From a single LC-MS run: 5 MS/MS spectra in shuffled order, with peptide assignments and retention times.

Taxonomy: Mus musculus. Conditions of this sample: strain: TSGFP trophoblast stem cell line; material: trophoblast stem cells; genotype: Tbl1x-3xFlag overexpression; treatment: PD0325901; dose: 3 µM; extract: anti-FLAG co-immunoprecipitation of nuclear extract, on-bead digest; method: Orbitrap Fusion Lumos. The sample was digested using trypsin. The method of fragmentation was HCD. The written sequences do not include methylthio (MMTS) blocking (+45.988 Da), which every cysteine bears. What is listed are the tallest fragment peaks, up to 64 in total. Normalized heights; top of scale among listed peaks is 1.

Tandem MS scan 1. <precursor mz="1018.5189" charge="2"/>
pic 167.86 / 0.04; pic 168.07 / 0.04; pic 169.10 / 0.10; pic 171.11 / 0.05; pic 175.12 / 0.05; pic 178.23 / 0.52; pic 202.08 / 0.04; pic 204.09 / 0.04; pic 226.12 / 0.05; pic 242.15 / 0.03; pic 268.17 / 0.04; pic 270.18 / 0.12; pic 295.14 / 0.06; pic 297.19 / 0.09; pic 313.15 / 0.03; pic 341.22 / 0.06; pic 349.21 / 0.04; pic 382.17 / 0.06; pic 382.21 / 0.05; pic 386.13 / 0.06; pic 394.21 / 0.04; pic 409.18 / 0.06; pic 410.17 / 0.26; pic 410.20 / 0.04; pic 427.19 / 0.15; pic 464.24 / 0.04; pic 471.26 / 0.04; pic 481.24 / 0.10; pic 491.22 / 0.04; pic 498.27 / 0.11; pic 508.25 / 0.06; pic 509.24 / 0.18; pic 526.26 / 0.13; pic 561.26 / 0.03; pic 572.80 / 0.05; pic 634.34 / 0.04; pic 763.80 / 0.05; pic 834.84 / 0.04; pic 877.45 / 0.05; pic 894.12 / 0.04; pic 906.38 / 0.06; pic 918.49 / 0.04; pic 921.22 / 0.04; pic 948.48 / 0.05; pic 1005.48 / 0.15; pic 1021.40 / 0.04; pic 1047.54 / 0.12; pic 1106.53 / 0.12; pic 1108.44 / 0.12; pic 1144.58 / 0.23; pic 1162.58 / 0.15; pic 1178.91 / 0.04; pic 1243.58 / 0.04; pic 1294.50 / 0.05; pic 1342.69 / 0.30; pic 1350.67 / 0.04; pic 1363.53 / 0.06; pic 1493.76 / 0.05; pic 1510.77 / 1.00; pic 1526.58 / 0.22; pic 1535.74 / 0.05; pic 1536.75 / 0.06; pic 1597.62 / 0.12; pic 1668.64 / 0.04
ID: NSGPAVPAPTPEGVQAVN[+0.9840]TTK
Assignment confidence: 95%
Fragment matches:
mz,ion
169.10,internal PA
171.11,internal AV
202.08,b2
226.12,internal GPA
268.17,internal PAV
313.15,internal SGPA
349.21,y3
409.18,b5-H2O
410.17,b5-NH3
427.19,b5
464.24,y4
498.27,a6
508.25,b6-H2O
509.24,b6-NH3
526.26,b6
572.80,y11^2
634.34,y6
918.49,y9
1047.54,y10
1144.58,y11
1342.69,y13
1493.76,y15-NH3
1510.77,y15
RT: 92.6 min

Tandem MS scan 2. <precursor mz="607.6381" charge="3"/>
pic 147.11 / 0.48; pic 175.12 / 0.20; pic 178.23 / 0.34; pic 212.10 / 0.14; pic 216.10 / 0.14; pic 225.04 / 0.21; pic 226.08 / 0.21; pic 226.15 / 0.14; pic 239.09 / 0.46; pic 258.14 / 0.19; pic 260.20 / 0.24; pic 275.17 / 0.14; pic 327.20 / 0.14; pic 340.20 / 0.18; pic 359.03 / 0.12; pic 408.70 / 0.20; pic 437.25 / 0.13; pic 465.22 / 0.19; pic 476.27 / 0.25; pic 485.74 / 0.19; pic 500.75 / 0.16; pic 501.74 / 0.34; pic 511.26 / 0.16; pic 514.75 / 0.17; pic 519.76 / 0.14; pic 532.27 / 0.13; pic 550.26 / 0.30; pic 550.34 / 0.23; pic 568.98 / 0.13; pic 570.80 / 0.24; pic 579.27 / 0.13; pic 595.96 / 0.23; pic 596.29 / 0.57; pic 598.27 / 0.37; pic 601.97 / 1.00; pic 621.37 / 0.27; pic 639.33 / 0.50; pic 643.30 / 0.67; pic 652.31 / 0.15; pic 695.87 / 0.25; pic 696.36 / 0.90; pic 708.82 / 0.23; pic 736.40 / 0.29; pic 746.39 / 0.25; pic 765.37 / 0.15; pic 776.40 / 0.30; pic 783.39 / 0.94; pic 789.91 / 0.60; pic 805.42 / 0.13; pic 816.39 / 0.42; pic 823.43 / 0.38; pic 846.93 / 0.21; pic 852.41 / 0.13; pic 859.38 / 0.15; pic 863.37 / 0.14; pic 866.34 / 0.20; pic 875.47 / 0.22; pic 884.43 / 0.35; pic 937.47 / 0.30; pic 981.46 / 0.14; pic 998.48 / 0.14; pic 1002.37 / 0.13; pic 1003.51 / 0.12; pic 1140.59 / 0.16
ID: KPNPLAN[+0.9840]SNTSGYSELK
Assignment confidence: 99%
Fragment matches:
mz,ion
147.11,y1
212.10,internal PN
216.10,internal NT
226.15,b2
260.20,y2
340.20,b3
437.25,b4
476.27,y4
519.76,b10^2
550.34,b5
601.97,precursor-NH3^3
621.37,b6
639.33,y5
696.36,y6
736.40,b7
783.39,y7
805.42,b8-H2O
823.43,b8
884.43,y8
937.47,b9
981.46,y9-NH3
998.48,y9
RT: 73.1 min

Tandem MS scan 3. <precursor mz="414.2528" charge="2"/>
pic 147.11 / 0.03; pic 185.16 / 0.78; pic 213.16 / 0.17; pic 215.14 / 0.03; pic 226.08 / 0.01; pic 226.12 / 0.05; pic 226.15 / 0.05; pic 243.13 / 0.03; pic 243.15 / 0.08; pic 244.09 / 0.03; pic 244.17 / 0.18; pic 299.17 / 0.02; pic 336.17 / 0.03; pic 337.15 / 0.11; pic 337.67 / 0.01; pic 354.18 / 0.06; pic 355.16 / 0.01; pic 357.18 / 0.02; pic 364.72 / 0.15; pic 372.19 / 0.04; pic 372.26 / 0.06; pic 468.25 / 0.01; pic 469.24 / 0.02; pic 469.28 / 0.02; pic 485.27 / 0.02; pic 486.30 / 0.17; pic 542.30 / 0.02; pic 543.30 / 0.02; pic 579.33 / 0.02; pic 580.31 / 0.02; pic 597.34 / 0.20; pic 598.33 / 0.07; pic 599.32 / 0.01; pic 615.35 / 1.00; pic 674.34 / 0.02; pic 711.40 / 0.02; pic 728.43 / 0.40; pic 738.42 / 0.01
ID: VIENKPK
Assignment confidence: 99%
Fragment matches:
mz,ion
147.11,y1
185.16,a2
213.16,b2
215.14,internal IE-CO
226.08,internal EN-H2O
226.15,y2-H2O
243.13,internal IE
243.15,internal NK
244.09,internal EN
244.17,y2
299.17,y5-H2O^2
354.18,internal ENK-H2O
357.18,internal IEN
364.72,y6^2
372.19,internal ENK
372.26,y3
469.24,internal ENKP
469.28,y4-NH3
485.27,internal IENK
486.30,y4
597.34,y5-H2O
615.35,y5
711.40,y6-NH3
728.43,y6
RT: 25.3 min

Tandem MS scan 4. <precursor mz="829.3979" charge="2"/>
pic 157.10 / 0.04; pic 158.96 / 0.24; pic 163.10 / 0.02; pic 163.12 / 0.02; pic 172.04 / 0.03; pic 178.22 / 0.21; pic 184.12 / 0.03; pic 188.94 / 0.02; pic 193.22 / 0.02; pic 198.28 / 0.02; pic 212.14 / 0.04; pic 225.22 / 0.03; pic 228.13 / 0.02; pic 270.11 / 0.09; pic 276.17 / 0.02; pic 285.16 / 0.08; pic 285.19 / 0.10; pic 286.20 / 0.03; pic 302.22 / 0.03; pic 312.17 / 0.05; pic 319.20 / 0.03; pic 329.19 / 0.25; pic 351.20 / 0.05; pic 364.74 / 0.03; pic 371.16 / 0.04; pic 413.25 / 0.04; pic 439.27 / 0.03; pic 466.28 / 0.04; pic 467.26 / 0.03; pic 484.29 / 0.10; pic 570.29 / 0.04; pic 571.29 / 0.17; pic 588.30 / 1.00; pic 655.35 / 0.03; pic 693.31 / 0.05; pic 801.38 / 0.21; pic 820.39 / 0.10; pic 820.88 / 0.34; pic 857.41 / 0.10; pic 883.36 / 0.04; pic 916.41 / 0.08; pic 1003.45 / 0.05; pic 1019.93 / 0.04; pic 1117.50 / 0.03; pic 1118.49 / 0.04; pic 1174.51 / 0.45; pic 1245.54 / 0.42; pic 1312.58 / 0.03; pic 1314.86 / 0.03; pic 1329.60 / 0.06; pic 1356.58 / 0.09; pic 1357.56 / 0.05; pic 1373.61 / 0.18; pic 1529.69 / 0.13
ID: KGVQAGNSDTEGGQPGR
Assignment confidence: 99%
Fragment matches:
mz,ion
157.10,internal GV
228.13,internal VQ
285.16,internal GVQ
285.19,b3
312.17,y3-NH3
329.19,y3
413.25,b4
466.28,b5-H2O
467.26,b5-NH3
484.29,b5
571.29,y6
655.35,b7
801.38,y8
820.39,precursor-H2O^2
820.88,precursor-NH3^2
857.41,b9
916.41,y9
1003.45,y10
1117.50,y11
1174.51,y12
1245.54,y13
1312.58,b14-NH3
1329.60,b14
1356.58,y14-NH3
1373.61,y14
1529.69,y16
RT: 19.2 min

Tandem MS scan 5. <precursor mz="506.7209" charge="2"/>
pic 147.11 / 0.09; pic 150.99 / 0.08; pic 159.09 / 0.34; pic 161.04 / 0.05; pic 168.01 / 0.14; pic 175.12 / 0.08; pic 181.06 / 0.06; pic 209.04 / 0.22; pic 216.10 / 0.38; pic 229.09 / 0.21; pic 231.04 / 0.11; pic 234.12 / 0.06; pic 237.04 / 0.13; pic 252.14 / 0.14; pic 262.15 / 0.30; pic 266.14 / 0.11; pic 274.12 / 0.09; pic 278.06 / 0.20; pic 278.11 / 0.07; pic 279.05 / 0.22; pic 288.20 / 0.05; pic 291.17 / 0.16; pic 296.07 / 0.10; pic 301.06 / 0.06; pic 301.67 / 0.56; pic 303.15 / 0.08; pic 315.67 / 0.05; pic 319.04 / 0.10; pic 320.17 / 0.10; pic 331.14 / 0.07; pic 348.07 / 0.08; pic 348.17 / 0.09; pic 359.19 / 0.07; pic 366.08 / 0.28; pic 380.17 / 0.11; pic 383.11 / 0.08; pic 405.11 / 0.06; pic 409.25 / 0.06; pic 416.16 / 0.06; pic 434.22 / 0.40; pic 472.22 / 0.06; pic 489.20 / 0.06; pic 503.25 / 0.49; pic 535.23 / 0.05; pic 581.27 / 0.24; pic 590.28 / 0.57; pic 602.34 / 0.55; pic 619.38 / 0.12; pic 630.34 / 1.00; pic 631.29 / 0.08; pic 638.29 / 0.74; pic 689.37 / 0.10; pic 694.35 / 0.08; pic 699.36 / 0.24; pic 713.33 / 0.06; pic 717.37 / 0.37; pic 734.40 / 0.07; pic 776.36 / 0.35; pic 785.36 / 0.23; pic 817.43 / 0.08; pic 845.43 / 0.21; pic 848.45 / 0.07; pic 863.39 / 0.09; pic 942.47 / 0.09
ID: YRNPVSQC
Assignment confidence: 99%
Fragment matches:
mz,ion
168.01,y1
266.14,b4^2
278.06,y2-H2O
279.05,y2-NH3
296.07,y2
303.15,b2-NH3
315.67,b5^2
320.17,b2
359.19,b6^2
366.08,y3-NH3
383.11,y3
434.22,b3
602.34,a5
630.34,b5
689.37,a6
699.36,b6-H2O
717.37,b6
817.43,a7
845.43,b7
RT: 73.2 min